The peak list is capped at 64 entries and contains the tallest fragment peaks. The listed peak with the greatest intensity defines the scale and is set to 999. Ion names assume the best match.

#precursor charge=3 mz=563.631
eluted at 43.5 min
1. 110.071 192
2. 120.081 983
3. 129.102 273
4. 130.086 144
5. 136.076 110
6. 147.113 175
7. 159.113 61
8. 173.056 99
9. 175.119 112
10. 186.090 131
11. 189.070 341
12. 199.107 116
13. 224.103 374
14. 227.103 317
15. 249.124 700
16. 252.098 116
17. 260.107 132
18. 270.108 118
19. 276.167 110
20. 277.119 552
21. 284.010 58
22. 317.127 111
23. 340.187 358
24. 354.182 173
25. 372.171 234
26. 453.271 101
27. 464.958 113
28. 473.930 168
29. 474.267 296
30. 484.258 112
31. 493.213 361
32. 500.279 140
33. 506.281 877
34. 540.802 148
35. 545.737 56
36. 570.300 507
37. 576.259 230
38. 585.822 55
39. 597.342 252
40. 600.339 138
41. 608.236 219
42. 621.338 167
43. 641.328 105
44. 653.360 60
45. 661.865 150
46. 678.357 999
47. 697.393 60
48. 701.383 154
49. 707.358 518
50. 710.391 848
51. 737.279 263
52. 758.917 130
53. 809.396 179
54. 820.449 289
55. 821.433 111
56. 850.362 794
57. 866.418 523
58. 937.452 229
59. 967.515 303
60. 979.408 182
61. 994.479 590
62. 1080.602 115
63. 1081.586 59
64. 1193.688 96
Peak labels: {"y1": 147.113, "y6": 570.300, "y7": 707.358, "y7(2+)": 354.182, "y8": 820.449, "y9": 967.515, "y9(2+)": 484.258, "y10": 1080.602, "y10(2+)": 540.802, "y11": 1193.688, "y11(2+)": 597.342, "y12(2+)": 661.865, "y13(2+)": 710.391, "y13(3+)": 473.930, "y14(2+)": 758.917, "y14(3+)": 506.281, "b2": 173.056, "b3": 270.108, "y1-18": 129.102, "y1-17": 130.086, "y13-18(2+)": 701.383, "b3-18": 252.098, "int PEL": 340.187, "int PELL": 453.271, "int PELLF": 600.339, "int PPELLF": 697.393, "imm H": 110.071, "imm F": 120.081}
Likeliest peptide: DGPPELLFIHGGHTAK
Estimated confidence: 99%
Explained intensity: 45%
Bonds covered: 10 of 15
Measured neutral mass: 1687.871 Da
Order taken from the database: D1-G2, G11-A15

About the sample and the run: Taxon: Homo sapiens. Frag. method: HCD.